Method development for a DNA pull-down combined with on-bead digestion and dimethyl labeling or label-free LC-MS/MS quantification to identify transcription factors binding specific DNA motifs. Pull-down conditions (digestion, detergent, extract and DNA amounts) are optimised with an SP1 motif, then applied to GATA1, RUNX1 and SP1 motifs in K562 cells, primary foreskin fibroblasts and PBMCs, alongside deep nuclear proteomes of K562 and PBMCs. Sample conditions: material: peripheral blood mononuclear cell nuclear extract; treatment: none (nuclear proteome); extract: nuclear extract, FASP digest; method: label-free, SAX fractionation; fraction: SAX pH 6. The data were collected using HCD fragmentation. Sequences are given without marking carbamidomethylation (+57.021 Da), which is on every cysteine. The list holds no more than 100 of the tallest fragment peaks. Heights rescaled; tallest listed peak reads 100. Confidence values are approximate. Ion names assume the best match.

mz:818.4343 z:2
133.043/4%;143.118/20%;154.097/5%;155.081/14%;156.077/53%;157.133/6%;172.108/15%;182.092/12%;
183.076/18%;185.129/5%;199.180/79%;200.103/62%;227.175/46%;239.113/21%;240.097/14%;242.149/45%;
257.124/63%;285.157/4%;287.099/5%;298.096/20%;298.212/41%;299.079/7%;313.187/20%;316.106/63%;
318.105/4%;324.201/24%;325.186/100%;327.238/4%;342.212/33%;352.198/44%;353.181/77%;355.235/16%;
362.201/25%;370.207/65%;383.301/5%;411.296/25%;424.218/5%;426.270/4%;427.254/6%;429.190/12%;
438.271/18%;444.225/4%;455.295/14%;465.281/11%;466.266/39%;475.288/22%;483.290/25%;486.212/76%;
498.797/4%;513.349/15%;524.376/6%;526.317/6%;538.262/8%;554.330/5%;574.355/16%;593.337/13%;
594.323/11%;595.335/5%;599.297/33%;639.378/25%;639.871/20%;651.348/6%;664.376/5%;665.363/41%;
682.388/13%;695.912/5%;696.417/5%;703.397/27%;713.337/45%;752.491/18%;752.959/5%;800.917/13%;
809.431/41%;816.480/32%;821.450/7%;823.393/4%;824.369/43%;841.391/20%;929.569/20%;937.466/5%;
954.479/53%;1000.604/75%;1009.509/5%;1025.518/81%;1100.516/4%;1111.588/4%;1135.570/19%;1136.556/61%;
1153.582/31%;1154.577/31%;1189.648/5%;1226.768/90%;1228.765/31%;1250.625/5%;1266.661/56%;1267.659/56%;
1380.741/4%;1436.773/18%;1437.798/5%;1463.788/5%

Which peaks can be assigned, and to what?
156.077 y1 +H, 316.106 y2 +C, 429.190 y3 +L, 486.212 y4 +G, 599.297 y5 +L, 713.337 y6 +N, 841.391 y7 +Q, 954.479 y8 +L, 1025.518 y9 +A, 1153.582 y10 +Q, 1266.661 y11 +I, 1436.773 y13 +GI, 200.103 b2 +QA, 257.124 b3 +G, 370.207 b4 +I, 483.290 b5 +I, 682.388 b7 +QA, 298.096 y2-H2O, 824.369 y7-NH3, 1136.556 y10-NH3, 182.092 b2-H2O, 183.076 b2-NH3, 239.113 b3-H2O, 240.097 b3-NH3, 352.198 b4-H2O, 353.181 b4-NH3, 465.281 b5-H2O, 466.266 b5-NH3, 593.337 b6-H2O, 594.323 b6-NH3, 664.376 b7-H2O, 665.363 b7-NH3, 172.108 a2, 342.212 a4, 455.295 a5, 809.431 prec-H2O++, 157.133 int(AL-CO), 185.129 int(AL), 199.180 int(II-CO), 227.175 int(II), 242.149 int(IQ), 285.157 int(NLG), 313.187 int(IQA), 355.235 int(IIQ), 426.270 int(IIQA), 444.225 int(LGLC), 133.043 immonium C(cam), 1154.577 y10 isotope, 1267.659 y11 isotope

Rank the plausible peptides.
QAGIIQALQNLGLCH
Probability: 0.99